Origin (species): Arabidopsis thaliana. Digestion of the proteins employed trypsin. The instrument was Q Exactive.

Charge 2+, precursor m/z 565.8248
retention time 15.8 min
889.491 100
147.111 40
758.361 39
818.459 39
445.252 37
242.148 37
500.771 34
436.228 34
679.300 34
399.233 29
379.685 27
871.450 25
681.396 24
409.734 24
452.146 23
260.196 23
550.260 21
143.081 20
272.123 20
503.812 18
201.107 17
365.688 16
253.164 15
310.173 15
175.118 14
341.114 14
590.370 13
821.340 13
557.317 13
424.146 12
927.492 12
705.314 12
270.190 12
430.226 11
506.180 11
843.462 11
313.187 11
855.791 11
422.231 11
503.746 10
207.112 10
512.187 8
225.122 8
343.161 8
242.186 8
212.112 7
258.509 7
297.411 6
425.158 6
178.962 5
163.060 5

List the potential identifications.
LQAHNGHILK [very strong]

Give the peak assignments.
ion	m/z
y1	147.111
y2	260.196
y6	681.396
y7	818.459
y7 2+	409.734
y8	889.491
y8 2+	445.252
b2	242.148
b3	313.187
b7	758.361
b7 2+	379.685
b8	871.450
b8 2+	436.228
y2-H2O	242.186
y9-NH3 2+	500.771
b2-NH3	225.122
prec-NH3 2+	557.317